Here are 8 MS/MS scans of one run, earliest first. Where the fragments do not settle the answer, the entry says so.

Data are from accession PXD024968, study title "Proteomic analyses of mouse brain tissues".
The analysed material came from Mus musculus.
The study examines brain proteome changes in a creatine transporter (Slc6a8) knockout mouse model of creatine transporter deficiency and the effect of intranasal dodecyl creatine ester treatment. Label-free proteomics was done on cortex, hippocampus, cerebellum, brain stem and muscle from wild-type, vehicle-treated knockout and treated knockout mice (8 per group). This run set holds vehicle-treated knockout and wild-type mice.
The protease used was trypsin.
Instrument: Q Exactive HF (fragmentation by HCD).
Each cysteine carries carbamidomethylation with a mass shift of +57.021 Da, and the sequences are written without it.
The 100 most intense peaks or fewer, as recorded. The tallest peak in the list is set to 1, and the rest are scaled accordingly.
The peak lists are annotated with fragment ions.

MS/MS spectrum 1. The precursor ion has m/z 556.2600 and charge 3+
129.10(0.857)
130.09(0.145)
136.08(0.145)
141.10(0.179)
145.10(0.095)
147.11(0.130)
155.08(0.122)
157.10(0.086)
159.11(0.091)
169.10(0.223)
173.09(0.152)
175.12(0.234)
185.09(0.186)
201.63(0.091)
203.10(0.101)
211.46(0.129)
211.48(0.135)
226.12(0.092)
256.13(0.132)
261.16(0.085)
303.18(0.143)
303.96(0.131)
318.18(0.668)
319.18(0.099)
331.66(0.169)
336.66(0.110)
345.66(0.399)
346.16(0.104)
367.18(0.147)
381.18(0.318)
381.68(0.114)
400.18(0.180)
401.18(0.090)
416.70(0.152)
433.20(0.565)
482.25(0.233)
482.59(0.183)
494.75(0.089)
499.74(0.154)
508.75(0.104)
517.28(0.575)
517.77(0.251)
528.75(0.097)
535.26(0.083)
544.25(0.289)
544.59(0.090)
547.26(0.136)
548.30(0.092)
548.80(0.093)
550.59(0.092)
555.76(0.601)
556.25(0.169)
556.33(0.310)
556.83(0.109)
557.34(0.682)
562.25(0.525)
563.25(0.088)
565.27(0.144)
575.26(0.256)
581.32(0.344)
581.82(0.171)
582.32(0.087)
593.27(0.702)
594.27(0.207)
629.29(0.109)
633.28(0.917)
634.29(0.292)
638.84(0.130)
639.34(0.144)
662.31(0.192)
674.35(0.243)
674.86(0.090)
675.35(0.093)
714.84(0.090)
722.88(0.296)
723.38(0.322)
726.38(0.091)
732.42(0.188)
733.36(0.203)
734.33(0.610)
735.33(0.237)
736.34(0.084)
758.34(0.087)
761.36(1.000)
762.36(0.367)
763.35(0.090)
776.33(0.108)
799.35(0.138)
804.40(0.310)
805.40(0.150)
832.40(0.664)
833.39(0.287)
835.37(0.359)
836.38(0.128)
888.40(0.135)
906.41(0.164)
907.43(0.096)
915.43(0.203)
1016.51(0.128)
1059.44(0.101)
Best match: unassigned

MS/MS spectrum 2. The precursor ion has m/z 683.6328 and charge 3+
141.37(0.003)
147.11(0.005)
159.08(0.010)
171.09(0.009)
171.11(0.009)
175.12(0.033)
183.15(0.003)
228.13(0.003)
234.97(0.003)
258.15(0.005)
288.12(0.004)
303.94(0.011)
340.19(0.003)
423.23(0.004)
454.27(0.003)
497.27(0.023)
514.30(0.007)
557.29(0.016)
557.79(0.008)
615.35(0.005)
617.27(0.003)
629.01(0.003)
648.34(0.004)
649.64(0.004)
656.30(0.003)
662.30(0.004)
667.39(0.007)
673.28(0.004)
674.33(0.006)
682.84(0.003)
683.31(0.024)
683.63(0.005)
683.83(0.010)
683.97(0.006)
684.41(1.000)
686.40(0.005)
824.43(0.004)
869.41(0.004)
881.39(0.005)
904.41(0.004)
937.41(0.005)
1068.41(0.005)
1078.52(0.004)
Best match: none found

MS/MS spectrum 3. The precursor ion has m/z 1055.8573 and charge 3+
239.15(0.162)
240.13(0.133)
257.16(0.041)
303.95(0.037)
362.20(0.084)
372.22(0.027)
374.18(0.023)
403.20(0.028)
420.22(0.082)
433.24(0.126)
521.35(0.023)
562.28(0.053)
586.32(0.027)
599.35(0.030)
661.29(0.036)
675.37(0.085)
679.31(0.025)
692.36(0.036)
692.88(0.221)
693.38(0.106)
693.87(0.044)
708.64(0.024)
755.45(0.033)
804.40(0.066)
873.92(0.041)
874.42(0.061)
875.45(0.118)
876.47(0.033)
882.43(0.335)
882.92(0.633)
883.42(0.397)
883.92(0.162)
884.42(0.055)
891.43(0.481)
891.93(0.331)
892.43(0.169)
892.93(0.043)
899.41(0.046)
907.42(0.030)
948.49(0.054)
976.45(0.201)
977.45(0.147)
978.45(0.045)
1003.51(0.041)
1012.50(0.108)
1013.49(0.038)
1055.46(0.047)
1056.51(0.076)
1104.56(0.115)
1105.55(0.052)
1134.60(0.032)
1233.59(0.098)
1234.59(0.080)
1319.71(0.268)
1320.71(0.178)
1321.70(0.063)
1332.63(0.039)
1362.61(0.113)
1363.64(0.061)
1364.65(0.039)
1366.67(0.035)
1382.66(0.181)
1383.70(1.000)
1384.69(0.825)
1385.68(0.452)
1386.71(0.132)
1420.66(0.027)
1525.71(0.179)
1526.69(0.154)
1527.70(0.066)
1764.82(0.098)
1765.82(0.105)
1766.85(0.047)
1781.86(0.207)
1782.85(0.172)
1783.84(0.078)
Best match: no reliable match

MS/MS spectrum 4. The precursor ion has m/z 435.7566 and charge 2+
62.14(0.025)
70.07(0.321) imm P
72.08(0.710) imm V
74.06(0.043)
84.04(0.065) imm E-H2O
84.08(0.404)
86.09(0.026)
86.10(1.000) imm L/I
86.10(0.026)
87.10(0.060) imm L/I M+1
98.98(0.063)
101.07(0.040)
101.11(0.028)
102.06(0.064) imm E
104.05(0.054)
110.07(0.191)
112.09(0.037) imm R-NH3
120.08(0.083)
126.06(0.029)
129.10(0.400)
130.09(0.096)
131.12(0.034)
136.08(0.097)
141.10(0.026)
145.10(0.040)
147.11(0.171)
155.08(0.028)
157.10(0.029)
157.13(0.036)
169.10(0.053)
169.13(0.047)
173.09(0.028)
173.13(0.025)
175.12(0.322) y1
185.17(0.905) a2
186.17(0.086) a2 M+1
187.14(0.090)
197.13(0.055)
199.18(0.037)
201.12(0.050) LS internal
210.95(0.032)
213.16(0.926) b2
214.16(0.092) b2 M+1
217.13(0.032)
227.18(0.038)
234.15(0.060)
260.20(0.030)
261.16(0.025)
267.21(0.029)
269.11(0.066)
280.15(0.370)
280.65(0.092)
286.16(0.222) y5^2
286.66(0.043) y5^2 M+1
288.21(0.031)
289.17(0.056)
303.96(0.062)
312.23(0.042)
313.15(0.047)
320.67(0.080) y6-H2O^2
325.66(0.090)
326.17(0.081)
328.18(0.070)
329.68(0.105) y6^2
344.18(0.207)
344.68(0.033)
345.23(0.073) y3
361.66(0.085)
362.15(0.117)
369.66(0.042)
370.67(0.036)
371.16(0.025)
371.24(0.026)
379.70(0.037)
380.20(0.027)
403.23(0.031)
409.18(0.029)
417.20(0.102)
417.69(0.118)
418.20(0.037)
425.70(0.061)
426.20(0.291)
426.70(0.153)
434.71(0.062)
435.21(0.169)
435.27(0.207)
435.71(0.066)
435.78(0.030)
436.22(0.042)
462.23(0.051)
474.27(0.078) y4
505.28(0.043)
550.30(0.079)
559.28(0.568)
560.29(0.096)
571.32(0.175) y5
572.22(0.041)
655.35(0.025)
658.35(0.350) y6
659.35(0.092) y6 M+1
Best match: VLSPEAVR
Confidence in the match: 45%

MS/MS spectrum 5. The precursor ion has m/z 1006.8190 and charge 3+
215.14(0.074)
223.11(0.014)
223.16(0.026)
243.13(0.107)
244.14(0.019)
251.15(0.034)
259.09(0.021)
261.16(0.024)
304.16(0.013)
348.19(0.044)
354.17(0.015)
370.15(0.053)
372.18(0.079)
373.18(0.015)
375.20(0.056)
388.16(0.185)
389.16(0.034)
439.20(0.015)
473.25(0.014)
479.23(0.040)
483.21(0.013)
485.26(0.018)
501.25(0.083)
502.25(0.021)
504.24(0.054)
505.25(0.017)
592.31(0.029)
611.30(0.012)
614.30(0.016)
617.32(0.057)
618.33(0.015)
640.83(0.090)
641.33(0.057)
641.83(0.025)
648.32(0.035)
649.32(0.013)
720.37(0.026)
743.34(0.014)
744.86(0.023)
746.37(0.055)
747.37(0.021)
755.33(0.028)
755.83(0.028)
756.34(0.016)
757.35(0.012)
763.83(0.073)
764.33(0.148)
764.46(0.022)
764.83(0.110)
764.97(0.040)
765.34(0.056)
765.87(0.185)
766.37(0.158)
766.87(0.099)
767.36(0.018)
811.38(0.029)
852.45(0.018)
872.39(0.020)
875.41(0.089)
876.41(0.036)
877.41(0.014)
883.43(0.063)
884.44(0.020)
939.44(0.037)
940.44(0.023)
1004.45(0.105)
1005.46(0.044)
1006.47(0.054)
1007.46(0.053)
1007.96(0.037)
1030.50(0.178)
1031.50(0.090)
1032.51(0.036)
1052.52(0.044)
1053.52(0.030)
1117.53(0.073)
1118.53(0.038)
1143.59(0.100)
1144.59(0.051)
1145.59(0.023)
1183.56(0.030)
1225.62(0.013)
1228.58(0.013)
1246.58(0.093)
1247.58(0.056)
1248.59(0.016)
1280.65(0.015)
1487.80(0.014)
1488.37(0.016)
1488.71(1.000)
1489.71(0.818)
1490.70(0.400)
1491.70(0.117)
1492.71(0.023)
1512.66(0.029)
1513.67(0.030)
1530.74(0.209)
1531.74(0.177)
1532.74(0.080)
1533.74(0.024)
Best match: no peptide assigned

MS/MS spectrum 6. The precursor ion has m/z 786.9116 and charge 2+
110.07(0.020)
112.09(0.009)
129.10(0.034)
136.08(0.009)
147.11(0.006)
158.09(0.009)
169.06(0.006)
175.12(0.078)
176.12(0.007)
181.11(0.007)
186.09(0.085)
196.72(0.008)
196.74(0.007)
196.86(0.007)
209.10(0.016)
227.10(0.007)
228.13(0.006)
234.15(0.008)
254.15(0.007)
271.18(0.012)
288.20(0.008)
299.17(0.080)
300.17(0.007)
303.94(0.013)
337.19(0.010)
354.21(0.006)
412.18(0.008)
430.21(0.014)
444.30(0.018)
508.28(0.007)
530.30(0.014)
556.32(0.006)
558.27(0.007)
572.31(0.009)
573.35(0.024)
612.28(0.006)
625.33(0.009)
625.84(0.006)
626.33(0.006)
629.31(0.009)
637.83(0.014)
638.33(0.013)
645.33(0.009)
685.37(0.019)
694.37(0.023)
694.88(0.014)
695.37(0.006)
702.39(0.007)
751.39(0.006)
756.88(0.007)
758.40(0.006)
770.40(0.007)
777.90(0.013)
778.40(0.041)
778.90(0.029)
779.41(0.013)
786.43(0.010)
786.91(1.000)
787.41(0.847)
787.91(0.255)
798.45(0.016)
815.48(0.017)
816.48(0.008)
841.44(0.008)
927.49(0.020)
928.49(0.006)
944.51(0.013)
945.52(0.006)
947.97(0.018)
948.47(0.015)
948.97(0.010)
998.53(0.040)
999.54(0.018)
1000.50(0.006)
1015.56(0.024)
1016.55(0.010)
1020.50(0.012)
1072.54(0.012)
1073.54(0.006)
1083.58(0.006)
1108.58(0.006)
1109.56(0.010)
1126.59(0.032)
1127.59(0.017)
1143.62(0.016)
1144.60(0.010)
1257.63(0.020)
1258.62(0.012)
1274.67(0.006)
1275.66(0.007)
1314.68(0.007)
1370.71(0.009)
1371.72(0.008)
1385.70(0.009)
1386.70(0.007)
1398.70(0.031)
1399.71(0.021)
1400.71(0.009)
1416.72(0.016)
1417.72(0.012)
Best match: no peptide assigned

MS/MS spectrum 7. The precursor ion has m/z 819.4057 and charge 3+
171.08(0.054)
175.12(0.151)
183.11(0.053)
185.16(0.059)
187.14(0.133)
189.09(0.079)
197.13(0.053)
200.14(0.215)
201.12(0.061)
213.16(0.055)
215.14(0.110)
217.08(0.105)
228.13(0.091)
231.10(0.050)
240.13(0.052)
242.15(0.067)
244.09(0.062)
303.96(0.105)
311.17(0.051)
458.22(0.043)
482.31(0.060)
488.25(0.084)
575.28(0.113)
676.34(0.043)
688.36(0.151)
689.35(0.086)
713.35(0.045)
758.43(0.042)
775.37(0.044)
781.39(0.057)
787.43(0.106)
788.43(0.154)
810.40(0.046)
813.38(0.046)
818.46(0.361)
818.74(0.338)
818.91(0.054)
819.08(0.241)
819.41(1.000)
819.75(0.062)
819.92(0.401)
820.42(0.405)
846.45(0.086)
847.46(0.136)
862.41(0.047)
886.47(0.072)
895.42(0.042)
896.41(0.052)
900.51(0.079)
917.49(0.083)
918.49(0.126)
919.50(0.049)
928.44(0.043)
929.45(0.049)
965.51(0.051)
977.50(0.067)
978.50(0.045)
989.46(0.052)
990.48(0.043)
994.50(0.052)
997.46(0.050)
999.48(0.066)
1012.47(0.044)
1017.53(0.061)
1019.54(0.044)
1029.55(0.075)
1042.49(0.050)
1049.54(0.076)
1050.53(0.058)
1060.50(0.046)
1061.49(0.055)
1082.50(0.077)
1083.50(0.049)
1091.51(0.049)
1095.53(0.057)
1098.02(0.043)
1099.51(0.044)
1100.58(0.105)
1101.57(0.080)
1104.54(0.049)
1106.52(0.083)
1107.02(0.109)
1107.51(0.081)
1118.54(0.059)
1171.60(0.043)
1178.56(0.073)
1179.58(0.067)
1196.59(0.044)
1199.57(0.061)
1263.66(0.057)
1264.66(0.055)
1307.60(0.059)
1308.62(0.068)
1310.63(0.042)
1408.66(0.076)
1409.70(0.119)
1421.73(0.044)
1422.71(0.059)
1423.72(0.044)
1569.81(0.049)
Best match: unknown

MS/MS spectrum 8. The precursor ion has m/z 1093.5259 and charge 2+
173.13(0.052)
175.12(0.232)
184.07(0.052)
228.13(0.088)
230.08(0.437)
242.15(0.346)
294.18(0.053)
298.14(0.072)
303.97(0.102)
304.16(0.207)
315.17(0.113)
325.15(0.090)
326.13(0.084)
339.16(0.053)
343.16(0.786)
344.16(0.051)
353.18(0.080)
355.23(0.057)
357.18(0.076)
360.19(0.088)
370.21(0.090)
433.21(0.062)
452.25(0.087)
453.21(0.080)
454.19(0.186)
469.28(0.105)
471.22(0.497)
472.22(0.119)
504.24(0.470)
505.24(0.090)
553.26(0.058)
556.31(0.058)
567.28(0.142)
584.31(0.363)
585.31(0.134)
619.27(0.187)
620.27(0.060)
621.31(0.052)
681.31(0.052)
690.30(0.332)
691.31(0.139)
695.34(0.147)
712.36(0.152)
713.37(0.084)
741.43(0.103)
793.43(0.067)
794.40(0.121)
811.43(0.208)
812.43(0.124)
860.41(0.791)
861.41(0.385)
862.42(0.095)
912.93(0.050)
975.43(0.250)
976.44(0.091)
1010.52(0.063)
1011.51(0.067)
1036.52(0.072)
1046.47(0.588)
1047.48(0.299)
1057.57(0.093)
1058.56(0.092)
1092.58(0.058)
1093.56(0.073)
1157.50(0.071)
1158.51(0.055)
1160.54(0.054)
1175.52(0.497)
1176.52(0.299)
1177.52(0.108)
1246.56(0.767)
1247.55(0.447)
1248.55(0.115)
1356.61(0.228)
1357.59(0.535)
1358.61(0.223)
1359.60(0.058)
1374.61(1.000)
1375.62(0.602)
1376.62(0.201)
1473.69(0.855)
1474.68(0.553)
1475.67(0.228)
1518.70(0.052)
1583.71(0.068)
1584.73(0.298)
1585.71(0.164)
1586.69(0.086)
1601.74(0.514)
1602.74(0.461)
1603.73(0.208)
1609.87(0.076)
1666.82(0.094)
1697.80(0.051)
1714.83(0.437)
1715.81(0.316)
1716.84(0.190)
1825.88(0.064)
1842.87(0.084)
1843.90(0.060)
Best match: no peptide assigned
Several fragments fit a peptide of similar m/z: NDLQLQVQAEADGLADAEER (2+, m/z 1093.02): y1 (175.12), b2 (230.08), y2 (304.16), b3 (343.16), y3 (433.21), b4 (471.22), y4 (504.24), b5 (584.31), y5 (619.27), y6 (690.30), b6 (712.36), b7 (811.43), y8 (860.41), y9 (975.43), y10 (1046.47), y11 (1175.52), y12 (1246.56), y13 (1374.61), y14 (1473.69), y15 (1601.74), y16 (1714.83)